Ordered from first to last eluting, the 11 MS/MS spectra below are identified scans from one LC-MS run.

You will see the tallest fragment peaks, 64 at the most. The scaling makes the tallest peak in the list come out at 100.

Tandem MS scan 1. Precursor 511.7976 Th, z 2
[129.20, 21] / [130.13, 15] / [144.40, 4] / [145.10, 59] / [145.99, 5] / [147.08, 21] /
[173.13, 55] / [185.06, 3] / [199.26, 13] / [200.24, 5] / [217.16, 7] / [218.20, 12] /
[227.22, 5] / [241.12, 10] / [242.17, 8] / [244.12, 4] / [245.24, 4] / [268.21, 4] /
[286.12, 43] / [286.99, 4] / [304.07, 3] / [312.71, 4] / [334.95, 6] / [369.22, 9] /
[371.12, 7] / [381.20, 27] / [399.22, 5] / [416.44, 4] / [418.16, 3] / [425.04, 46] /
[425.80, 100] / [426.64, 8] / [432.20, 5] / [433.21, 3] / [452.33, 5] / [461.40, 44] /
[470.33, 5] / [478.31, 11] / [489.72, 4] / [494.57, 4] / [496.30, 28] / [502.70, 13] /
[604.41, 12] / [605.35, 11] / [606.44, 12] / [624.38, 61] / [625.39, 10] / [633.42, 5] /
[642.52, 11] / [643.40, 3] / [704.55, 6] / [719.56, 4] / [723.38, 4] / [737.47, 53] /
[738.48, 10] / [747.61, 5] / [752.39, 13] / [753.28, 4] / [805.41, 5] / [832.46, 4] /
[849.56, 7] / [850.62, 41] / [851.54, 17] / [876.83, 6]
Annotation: [(147.08, "y1"), (218.20, "y2"), (381.20, "y3"), (496.30, "y4"), (624.38, "y5"), (737.47, "y6"), (369.22, "y6++"), (850.62, "y7"), (425.80, "y7++"), (461.40, "y8++"), (173.13, "b2"), (286.12, "b3"), (399.22, "b4"), (642.52, "b6"), (805.41, "b7"), (129.20, "y1-H2O"), (478.31, "y4-H2O"), (606.44, "y5-H2O"), (832.46, "y7-H2O"), (268.21, "b3-H2O"), (145.10, "a2"), (502.70, "parent-H2O++"), (643.40, "b6 M+1"), (738.48, "y6 M+1"), (851.54, "y7 M+1")]
Suggested sequence: TALIKDYAK
Certainty: secure
Precursor mass error: -0.1 ppm

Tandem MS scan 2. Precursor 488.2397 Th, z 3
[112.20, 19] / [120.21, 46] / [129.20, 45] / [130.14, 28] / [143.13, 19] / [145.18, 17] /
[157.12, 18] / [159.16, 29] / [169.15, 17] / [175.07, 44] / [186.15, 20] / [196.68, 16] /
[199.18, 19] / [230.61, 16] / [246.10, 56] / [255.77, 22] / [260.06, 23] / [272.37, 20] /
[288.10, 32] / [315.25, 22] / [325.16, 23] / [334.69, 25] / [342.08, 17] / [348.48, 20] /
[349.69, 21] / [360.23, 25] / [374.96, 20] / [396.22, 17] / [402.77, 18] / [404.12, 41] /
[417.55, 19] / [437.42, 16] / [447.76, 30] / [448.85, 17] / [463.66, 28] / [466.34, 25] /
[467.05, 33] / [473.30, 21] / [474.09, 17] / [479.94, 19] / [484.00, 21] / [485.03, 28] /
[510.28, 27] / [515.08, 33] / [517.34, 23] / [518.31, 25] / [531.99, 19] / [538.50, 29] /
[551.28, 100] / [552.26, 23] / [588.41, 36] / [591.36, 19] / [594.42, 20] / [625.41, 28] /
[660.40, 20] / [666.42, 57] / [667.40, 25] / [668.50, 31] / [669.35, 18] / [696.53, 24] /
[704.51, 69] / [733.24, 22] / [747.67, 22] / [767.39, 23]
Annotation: [(175.07, "y1"), (404.12, "y3"), (551.28, "y4"), (666.42, "y5"), (767.39, "y6"), (186.15, "b3"), (342.08, "b4"), (538.50, "b6"), (625.41, "b7"), (696.53, "b8"), (157.12, "y1-H2O"), (120.21, "immonium F"), (552.26, "y4 M+1"), (667.40, "y5 M+1")]
Suggested sequence: GGARPVSATDFNDR
Certainty: secure
Precursor mass error: +0.8 ppm

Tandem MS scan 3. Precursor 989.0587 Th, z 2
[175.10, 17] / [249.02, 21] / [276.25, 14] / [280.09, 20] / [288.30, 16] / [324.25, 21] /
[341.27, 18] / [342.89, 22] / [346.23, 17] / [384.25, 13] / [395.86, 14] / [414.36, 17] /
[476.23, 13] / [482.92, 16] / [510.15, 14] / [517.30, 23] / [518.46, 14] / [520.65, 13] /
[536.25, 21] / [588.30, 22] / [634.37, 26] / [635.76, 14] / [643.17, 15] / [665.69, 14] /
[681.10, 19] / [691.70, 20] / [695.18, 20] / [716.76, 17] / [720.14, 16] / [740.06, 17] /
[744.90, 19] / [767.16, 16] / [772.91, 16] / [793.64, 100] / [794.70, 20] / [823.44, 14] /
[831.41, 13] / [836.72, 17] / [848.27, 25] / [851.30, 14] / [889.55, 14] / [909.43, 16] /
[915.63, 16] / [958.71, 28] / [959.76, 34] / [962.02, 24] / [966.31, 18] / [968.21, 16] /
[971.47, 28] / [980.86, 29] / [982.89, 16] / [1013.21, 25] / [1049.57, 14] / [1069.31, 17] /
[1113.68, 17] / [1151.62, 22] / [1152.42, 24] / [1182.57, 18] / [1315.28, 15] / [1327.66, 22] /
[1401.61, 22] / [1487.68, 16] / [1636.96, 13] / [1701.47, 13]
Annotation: [(175.10, "y1"), (288.30, "y2"), (1327.66, "y11"), (1636.96, "y14"), (341.27, "b3"), (915.63, "b9"), (324.25, "b3-NH3")]
Suggested sequence: AIRPVLPPAHEFPYTIR
Certainty: probable
Precursor mass error: +1.6 ppm

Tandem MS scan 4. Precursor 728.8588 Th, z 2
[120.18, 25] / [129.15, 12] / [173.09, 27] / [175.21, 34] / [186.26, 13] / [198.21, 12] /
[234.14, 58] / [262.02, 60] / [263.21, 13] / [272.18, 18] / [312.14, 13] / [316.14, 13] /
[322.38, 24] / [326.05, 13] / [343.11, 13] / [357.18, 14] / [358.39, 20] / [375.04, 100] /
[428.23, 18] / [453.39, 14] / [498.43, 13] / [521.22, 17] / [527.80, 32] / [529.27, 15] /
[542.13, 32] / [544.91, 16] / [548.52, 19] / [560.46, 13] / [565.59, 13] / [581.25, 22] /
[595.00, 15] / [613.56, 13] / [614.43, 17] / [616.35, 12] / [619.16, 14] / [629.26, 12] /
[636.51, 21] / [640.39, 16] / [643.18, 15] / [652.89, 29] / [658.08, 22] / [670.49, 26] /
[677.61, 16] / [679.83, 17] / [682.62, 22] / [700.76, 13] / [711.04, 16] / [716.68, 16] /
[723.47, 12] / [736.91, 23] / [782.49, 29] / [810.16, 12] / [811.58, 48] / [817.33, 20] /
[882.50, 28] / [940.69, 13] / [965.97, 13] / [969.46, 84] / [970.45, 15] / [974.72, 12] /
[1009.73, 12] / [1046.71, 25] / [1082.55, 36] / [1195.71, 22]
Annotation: [(175.21, "y1"), (453.39, "y3"), (811.58, "y6"), (882.50, "y7"), (969.46, "y8"), (1082.55, "y9"), (542.13, "y9++"), (1195.71, "y10"), (262.02, "b2"), (272.18, "y2-H2O"), (357.18, "b3-H2O"), (234.14, "a2"), (120.18, "immonium F"), (970.45, "y8 M+1")]
Suggested sequence: NFLLSAEQTYDR
Certainty: secure
Precursor mass error: +2.5 ppm

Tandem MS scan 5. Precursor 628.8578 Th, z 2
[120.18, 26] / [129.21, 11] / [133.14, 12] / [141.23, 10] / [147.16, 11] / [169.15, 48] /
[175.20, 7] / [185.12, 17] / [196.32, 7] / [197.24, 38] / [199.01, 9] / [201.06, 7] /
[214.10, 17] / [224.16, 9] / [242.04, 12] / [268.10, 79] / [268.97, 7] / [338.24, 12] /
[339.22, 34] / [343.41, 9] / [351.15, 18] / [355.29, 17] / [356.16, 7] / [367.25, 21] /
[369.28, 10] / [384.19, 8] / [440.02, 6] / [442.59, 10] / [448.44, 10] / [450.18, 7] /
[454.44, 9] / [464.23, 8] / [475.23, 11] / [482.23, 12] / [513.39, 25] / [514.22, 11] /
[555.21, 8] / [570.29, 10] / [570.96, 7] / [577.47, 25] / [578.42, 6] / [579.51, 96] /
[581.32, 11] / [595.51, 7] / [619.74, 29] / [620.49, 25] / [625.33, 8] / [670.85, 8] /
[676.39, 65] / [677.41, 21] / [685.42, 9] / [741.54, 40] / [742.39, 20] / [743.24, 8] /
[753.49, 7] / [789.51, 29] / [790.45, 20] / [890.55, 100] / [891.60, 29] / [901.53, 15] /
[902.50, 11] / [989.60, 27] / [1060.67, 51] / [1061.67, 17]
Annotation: [(175.20, "y1"), (448.44, "y3"), (577.47, "y4"), (676.39, "y5"), (789.51, "y6"), (890.55, "y7"), (989.60, "y8"), (1060.67, "y9"), (579.51, "y10++"), (197.24, "b2"), (268.10, "b3"), (367.25, "b4"), (581.32, "b6"), (169.15, "a2"), (578.42, "y4 M+1"), (677.41, "y5 M+1"), (891.60, "y7 M+1"), (1061.67, "y9 M+1")]
Suggested sequence: VPAVTLVELC[+57.0215]R
Certainty: secure
Precursor mass error: +4.1 ppm

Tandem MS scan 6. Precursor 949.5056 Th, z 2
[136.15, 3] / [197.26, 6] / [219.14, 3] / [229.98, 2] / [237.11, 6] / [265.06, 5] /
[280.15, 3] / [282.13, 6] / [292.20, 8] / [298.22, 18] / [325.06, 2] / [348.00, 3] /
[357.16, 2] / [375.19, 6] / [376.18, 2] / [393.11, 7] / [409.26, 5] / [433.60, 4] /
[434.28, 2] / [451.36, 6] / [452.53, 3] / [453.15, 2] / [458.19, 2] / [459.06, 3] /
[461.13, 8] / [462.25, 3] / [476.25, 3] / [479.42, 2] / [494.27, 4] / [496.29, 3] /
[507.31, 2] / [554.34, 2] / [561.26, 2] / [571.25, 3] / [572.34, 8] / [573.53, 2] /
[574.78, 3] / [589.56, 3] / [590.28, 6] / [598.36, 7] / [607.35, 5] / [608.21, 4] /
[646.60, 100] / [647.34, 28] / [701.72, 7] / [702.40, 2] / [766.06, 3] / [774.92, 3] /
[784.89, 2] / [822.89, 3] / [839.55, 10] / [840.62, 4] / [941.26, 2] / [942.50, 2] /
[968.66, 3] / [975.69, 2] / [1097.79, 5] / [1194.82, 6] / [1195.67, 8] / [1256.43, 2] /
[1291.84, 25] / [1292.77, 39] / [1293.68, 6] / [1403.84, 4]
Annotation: [(458.19, "y4"), (572.34, "y6"), (839.55, "y9"), (968.66, "y10"), (1097.79, "y11"), (1194.82, "y12"), (1291.84, "y13"), (646.60, "y13++"), (479.42, "b4"), (607.35, "b5"), (554.34, "y6-H2O"), (197.26, "b2-H2O"), (298.22, "b3-H2O"), (590.28, "b5-NH3"), (1195.67, "b11-H2O"), (451.36, "a4"), (136.15, "immonium Y"), (573.53, "y6 M+1"), (840.62, "y9 M+1")]
Suggested sequence: LTTYQPPEEGPLGGAIVR
Certainty: probable
Precursor mass error: +1.1 ppm

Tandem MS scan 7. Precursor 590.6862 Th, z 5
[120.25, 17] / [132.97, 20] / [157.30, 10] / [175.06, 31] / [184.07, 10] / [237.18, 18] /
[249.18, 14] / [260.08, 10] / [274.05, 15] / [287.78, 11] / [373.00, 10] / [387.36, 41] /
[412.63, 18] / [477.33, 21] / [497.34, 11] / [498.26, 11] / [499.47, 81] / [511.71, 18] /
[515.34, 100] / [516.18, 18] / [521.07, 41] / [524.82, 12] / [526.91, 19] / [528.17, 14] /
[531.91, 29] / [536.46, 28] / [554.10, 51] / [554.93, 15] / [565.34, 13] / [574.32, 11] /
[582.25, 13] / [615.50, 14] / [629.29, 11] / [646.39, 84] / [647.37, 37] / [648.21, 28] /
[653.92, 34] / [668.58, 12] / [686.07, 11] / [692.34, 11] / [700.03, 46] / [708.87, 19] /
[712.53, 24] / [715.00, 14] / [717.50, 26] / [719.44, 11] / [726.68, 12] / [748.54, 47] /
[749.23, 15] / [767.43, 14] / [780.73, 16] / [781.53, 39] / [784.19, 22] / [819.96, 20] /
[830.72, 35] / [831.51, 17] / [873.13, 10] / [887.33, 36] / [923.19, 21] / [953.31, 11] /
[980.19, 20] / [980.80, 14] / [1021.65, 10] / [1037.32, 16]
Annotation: [(175.06, "y1"), (274.05, "y2"), (387.36, "y3"), (515.34, "y4"), (646.39, "y5"), (717.50, "y6"), (237.18, "b2"), (574.32, "b5"), (287.78, "b5++"), (412.63, "b7++"), (953.31, "b8"), (477.33, "b8++"), (526.91, "b9++"), (712.53, "b12++"), (521.07, "b13+++"), (830.72, "b14++"), (887.33, "b15++"), (980.19, "b17++"), (653.92, "b17+++"), (1037.32, "b18++"), (497.34, "y4-H2O"), (719.44, "b6-H2O"), (554.10, "b14+++ or y9++"), (516.18, "y4 M+1"), (647.37, "y5 M+1")]
Suggested sequence: VHAEHYSEVELEHVLADNC[+57.0215]AMQLVR
Certainty: secure
Precursor mass error: +1.3 ppm

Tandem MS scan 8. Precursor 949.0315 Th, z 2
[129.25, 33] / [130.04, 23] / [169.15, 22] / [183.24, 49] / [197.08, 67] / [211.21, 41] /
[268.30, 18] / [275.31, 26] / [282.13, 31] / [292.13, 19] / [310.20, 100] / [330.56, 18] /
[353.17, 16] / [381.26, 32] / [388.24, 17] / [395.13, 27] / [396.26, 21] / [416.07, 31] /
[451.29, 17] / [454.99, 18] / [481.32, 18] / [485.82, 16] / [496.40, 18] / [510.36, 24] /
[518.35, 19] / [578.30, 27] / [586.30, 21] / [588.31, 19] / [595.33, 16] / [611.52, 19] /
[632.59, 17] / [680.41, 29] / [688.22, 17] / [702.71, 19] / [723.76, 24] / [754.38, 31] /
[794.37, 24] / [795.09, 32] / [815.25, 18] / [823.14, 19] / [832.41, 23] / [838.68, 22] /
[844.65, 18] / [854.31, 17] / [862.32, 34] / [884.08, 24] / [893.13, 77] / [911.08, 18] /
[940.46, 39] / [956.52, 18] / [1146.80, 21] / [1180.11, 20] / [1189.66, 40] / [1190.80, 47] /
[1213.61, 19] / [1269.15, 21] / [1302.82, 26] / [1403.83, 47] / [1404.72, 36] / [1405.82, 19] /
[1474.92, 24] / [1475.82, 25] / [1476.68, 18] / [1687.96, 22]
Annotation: [(275.31, "y2"), (388.24, "y3"), (588.31, "y5"), (832.41, "y7"), (1189.66, "y10"), (1302.82, "y11"), (1403.83, "y12"), (702.71, "y12++"), (1474.92, "y13"), (211.21, "b2"), (310.20, "b3"), (129.25, "y1-H2O"), (292.13, "b3-H2O"), (183.24, "a2"), (595.33, "y10++ or b6"), (940.46, "parent-H2O++"), (1404.72, "y12 M+1"), (1475.82, "y13 M+1")]
Suggested sequence: LPVLATLEDLDEEALKK
Certainty: secure
Precursor mass error: +1.5 ppm

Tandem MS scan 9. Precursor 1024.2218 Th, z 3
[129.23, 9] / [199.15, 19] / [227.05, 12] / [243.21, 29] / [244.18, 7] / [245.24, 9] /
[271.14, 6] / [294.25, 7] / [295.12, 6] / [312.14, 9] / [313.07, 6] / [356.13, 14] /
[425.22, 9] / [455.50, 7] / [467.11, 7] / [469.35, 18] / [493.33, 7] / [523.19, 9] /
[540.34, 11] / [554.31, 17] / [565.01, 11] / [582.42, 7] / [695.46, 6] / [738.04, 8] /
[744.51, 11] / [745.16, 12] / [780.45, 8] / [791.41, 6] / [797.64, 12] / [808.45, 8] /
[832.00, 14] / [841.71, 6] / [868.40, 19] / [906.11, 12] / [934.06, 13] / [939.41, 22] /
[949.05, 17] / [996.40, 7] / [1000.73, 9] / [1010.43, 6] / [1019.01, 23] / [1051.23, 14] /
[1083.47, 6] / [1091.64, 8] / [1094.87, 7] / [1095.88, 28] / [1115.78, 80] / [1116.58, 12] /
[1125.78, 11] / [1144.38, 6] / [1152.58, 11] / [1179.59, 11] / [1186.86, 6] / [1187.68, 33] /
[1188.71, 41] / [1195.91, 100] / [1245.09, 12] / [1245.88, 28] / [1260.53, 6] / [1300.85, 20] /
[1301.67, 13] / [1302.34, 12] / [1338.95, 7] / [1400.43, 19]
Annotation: [(1010.43, "y17++"), (1115.78, "y19++"), (1195.91, "y20++"), (797.64, "y20+++"), (1245.09, "y21++"), (868.40, "y22+++"), (906.11, "y23+++"), (949.05, "y24+++"), (227.05, "b2"), (356.13, "b3"), (469.35, "b4"), (582.42, "b5"), (1152.58, "b10"), (199.15, "a2"), (554.31, "a5")]
Suggested sequence: LLELLVC[+57.0215]PLTKEPLEYDAAREELISR
Certainty: probable
Precursor mass error: +0.5 ppm

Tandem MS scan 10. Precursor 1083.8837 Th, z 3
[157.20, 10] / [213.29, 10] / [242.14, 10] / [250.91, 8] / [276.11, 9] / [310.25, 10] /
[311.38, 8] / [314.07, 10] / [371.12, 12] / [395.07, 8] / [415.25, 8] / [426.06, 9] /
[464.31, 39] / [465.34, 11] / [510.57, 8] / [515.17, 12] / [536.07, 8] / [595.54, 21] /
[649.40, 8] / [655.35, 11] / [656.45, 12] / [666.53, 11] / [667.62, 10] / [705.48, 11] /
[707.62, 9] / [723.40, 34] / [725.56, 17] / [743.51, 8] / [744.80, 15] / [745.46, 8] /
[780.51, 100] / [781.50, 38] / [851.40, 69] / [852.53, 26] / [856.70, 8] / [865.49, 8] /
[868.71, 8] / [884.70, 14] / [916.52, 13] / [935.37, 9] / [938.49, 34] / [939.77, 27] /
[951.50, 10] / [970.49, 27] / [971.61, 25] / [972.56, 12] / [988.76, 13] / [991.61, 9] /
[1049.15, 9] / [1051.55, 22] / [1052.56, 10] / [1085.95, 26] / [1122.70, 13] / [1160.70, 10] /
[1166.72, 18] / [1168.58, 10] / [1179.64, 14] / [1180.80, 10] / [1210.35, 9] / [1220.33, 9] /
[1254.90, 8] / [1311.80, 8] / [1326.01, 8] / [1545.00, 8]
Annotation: [(276.11, "y2"), (464.31, "y4"), (723.40, "y7"), (780.51, "y8"), (851.40, "y9"), (938.49, "y10"), (1051.55, "y11"), (1122.70, "y12"), (1179.64, "y13"), (415.25, "b4"), (656.45, "b7"), (743.51, "b8"), (856.70, "b9"), (1311.80, "b14"), (649.40, "y6-NH3"), (157.20, "a2 or y1-H2O"), (465.34, "y4 M+1"), (781.50, "y8 M+1"), (852.53, "y9 M+1"), (1052.56, "y11 M+1"), (1180.80, "y13 M+1")]
Suggested sequence: LAETLGASLDPVSGPSVYAELGALSAGGAMSTTR
Certainty: secure
Precursor mass error: +1.8 ppm

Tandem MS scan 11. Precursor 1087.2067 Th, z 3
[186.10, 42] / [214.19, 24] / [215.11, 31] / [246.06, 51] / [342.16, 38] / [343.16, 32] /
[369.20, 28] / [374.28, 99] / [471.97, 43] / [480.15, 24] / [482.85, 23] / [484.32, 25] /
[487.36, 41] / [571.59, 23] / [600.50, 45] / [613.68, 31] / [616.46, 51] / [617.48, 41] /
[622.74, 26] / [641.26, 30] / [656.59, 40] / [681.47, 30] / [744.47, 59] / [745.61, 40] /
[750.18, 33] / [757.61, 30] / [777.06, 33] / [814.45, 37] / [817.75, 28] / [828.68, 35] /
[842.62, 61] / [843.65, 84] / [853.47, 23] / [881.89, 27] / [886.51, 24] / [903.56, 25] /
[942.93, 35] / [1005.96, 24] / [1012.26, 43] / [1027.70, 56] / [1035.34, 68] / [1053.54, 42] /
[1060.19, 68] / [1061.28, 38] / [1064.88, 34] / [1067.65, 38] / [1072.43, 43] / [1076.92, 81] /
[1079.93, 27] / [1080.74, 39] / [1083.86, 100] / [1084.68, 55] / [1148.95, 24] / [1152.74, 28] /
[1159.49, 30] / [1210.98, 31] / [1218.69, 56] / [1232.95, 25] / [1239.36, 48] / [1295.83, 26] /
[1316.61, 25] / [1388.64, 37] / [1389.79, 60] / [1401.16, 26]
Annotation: [(246.06, "y2"), (374.28, "y3"), (487.36, "y4"), (616.46, "y5"), (744.47, "y7"), (1218.69, "y11"), (1388.64, "y13"), (1072.43, "y20++"), (214.19, "b2"), (1316.61, "b12"), (186.10, "a2")]
Suggested sequence: NVEEIAFVDVAELSNIQGLDEETGAEIQAR
Certainty: probable
Precursor mass error: +2.8 ppm

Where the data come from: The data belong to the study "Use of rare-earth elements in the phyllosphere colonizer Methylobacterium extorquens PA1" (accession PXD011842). The material is from Methylorubrum extorquens PA1. Experimental condition: strain: PA1; material: bacterial cells. For digestion, trypsin was used. The mass spectrometer used was Orbitrap Fusion, with HCD as the fragmentation method. Low-resolution MS/MS; allow 0.5 m/z on fragment masses.